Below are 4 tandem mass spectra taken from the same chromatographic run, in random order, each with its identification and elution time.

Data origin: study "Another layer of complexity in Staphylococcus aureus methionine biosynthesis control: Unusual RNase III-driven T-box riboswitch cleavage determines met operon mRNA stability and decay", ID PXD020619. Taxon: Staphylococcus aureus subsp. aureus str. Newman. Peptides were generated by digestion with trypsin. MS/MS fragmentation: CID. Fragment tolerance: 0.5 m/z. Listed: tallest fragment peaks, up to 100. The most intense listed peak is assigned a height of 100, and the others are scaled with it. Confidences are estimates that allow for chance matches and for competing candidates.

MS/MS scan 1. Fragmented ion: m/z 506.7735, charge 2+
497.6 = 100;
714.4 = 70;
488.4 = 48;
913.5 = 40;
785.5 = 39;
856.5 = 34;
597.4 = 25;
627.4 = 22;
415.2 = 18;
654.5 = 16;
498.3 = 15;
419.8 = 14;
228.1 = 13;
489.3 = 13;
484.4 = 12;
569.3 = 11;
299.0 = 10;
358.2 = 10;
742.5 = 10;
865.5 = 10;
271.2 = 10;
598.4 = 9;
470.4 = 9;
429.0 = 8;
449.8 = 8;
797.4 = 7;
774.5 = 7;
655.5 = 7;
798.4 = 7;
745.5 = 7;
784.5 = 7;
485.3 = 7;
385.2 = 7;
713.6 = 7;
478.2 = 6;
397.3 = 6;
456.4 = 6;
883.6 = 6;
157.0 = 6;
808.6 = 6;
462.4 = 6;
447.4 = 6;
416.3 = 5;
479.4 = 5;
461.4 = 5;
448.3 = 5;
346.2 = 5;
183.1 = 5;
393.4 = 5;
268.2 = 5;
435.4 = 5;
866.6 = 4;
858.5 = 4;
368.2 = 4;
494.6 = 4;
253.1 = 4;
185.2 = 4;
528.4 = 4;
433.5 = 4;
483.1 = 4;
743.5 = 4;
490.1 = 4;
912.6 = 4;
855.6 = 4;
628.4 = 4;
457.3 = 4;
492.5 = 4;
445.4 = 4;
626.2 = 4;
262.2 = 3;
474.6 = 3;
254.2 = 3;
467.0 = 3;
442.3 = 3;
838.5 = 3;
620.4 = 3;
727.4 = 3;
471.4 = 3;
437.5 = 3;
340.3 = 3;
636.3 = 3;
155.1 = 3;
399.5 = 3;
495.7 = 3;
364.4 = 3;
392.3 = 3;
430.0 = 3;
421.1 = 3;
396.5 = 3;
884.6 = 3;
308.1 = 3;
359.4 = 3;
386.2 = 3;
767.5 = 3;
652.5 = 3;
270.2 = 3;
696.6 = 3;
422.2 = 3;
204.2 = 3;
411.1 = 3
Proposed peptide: VGAASETELK(+8)
Conf.: 99%
Alternative assignments: none
What each peak is: 155.1 [y1 +K(+8)], 268.2 [y2 +L], 397.3 [y3 +E], 498.3 [y4 +T], 627.4 [y5 +E], 714.4 [y6 +S], 785.5 [y7 +A], 856.5 [y8 +A], 913.5 [y9 +G], 228.1 [b3 +VGA], 858.5 [b9], 767.5 [y7-H2O], 838.5 [y8-H2O], 419.8 [y8-H2O 2+], 368.2 [b5-H2O], 727.4 [b8-H2O], 271.2 [a4], 497.6 [precursor-H2O 2+], 628.4 [y5 iso1]
Retention time: 30.7 min

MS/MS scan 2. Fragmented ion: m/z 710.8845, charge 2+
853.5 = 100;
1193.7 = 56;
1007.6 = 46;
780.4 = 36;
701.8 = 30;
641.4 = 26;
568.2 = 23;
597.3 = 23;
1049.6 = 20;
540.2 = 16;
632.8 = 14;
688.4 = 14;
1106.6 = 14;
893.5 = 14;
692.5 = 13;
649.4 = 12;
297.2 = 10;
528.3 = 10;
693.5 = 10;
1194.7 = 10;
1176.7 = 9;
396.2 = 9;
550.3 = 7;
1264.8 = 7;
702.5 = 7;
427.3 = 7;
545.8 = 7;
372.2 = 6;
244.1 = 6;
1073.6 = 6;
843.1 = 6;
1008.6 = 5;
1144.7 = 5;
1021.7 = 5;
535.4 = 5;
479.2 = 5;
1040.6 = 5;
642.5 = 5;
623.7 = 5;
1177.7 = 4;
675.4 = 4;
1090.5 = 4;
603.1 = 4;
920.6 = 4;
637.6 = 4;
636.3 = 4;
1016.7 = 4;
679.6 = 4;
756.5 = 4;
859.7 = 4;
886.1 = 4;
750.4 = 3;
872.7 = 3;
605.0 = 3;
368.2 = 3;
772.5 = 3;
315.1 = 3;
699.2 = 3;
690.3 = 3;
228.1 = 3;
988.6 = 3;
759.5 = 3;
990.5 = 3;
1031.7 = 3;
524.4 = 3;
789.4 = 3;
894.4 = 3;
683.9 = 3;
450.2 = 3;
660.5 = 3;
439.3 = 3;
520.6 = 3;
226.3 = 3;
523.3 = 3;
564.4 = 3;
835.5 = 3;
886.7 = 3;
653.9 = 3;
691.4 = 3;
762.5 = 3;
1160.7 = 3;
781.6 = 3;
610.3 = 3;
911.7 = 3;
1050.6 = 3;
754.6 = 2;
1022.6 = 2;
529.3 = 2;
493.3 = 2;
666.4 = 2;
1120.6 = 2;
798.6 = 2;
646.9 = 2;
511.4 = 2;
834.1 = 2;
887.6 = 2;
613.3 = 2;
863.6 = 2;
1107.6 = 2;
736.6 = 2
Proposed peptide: (cam)-VASVNIMNYKPK
Conf.: 85%
Alternative assignments: none
What each peak is: 535.4 [y4], 649.4 [y5 +N], 780.4 [y6 +M], 893.5 [y7 +I], 1007.6 [y8 +N], 1106.6 [y9 +V], 1193.7 [y10 +S], 597.3 [y10 2+], 1264.8 [y11 +A], 632.8 [y11 2+], 228.1 [b2 +(cam)-VA], 528.3 [b5 +SVN], 641.4 [b6 +I], 772.5 [b7 +M], 1049.6 [b9 +NY], 226.3 [y2-H2O], 990.5 [y8-NH3], 1176.7 [y10-NH3], 297.2 [b3-H2O], 396.2 [b4-H2O], 511.4 [b5-NH3], 1160.7 [b10-NH3], 701.8 [precursor-H2O 2+], 529.3 [b5 iso1], 642.5 [b6 iso1], 781.6 [y6 iso1], 894.4 [y7 iso1], 1008.6 [y8 iso1], 1050.6 [b9 iso1], 1107.6 [y9 iso1], 1194.7 [y10 iso1]
Retention time: 67.8 min

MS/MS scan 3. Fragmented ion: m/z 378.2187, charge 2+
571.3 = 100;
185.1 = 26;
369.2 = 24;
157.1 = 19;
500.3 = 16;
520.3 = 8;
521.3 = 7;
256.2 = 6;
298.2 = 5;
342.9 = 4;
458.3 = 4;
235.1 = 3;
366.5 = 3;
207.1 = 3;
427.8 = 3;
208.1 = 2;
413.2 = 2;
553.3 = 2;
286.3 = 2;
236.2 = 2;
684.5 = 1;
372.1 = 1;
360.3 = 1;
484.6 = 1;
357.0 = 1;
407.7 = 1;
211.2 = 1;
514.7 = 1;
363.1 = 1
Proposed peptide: ALASDLR(+10)
Conf.: 99%
Alternative assignments: none
What each peak is: 298.2 [y2 +LR(+10)], 413.2 [y3 +D], 500.3 [y4 +S], 571.3 [y5 +A], 342.9 [y6 2+ +L], 256.2 [b3 +ALA], 458.3 [b5 +SD], 157.1 [a2], 185.1 [y1 or b2], 369.2 [precursor-H2O 2+]
Retention time: 35.6 min

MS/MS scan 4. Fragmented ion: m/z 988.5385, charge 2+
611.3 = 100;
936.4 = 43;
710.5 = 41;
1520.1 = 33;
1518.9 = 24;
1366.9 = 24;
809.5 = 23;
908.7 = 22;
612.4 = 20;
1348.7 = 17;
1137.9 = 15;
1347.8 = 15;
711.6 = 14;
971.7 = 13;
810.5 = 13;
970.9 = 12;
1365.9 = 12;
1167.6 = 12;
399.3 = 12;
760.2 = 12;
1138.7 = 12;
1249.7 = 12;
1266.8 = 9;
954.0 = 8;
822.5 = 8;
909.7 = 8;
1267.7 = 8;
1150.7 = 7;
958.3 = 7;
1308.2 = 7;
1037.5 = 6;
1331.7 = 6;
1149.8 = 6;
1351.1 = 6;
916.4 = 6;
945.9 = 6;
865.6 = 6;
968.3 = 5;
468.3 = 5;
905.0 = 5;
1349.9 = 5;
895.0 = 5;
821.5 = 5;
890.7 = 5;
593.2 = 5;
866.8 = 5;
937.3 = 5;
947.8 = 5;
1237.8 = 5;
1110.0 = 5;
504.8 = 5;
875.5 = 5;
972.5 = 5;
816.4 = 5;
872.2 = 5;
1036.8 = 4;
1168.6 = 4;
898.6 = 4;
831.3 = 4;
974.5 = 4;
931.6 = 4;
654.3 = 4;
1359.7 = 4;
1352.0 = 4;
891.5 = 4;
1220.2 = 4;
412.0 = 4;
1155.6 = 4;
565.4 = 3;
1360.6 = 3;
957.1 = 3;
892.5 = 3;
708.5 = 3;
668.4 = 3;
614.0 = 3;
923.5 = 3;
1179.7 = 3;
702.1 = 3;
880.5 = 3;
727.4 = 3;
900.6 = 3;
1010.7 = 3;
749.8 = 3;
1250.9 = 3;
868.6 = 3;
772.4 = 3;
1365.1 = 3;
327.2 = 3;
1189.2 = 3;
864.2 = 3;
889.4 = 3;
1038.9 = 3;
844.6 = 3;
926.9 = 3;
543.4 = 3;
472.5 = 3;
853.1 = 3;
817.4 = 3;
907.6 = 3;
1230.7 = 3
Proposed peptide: EQSLPANVTQVVVPDTLR(+10)
Conf.: 99%
Alternative assignments: none
What each peak is: 399.3 [y3 +TLR(+10)], 611.3 [y5 +PD], 710.5 [y6 +V], 809.5 [y7 +V], 908.7 [y8 +V], 1036.8 [y9 +Q], 1137.9 [y10 +T], 1518.9 [y14], 760.2 [y14 2+], 1167.6 [b11], 1266.8 [b12 +V], 1365.9 [b13 +V], 327.2 [b3-H2O], 821.5 [b8-H2O], 822.5 [b8-NH3], 923.5 [b9-NH3], 1149.8 [b11-H2O], 1150.7 [b11-NH3], 1249.7 [b12-NH3], 1347.8 [b13-H2O], 1348.7 [b13-NH3], 612.4 [y5 iso1], 711.6 [y6 iso1], 810.5 [y7 iso1], 909.7 [y8 iso1], 1138.7 [y10 iso1], 1168.6 [b11 iso1], 1267.7 [b12 iso1], 1349.9 [b13-NH3 iso1]
Retention time: 106.5 min